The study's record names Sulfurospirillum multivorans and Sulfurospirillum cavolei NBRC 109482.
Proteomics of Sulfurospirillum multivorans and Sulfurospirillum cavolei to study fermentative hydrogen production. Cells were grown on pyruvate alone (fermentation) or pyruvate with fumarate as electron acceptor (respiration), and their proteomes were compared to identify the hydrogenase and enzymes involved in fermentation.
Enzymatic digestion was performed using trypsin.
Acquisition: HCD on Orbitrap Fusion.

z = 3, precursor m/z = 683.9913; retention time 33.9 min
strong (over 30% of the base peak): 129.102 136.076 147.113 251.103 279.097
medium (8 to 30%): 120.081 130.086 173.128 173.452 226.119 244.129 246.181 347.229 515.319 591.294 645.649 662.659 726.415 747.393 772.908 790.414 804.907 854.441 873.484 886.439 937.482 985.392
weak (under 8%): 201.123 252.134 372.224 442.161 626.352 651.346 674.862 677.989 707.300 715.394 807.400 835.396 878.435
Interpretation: DYYDKNADKFM[+15.9949]QPATVK (confidence 0.99)
Modified residues: oxidation on M11; Chemical formula: C91H136N22O30S; Theoretical neutral mass: 2048.9513 Da; Precursor mass error: +0.4 ppm; Bond coverage: 11 of 16; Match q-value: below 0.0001; Observed mass: 2048.952 Da
Identified fragments:
- 120.081: imm F
- 129.102: y1-H2O
- 130.086: y1-NH3
- 136.076: imm Y
- 147.113: y1
- 201.123: y4-NH3^2+
- 226.119: internal-QP
- 244.129: internal-DK
- 246.181: y2
- 251.103: a2
- 279.097: b2
- 347.229: y3
- 442.161: b3
- 515.319: y5
- 591.294: y15^3+
- 626.352: y6-NH3
- 645.649: y16^3+
- 662.659: parent-CH4SO^3+
- 677.989: parent-H2O^3+
- 715.394: y13-CH4SO^2+
- 726.415: y7-CH4SO
- 747.393: y13^2+
- 772.908: y14-CH4SO^2+
- 790.414: y7
- 804.907: y14^2+
- 854.441: y15-CH4SO^2+
- 873.484: y8-CH4SO
- 886.439: y15^2+
- 937.482: y8
- 985.392: b8